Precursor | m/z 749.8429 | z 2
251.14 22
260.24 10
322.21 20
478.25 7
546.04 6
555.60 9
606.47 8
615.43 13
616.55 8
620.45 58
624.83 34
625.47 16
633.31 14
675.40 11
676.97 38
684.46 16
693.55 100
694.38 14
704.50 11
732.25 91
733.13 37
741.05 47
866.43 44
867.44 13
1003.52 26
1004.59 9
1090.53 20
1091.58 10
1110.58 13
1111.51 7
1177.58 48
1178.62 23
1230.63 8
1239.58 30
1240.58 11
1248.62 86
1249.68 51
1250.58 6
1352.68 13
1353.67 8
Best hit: IHASSHGC[Carbamidomethyl]MEELK (0.99)
Modifications: carbamidomethylation on C8
Molecular formula: C61H99N19O21S2
Theoretical neutral mass: 1497.6704 Da
Mass error: +0.5 ppm
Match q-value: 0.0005
Marked peaks: 260.24: y2, 866.43: y7, 1003.52: y8, 1090.53: y9, 546.04: y9^2+, 1177.58: y10, 1248.62: y11, 624.83: y11^2+, 693.55: y12^2+, 251.14: b2, 322.21: b3, 633.31: b6, 1110.58: b10, 1239.58: b11, 620.45: b11^2+, 1352.68: b12, 676.97: b12^2+, 1230.63: y11-H2O, 684.46: y12-H2O^2+, 478.25: b5-H2O, 615.43: b6-H2O, 741.05: p-H2O^2+, 867.44: y7 isotope, 1004.59: y8 isotope, 1091.58: y9 isotope, 1111.51: b10 isotope, 1178.62: y10 isotope, 1240.58: b11 isotope, 1249.68: y11 isotope, 1353.67: b12 isotope

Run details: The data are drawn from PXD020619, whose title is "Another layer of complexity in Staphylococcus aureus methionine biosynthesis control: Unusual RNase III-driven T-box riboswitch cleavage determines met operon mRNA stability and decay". This one is from Staphylococcus aureus subsp. aureus str. Newman. Enzyme: trypsin. Fragments were measured at unit resolution, so match them within 0.5 m/z.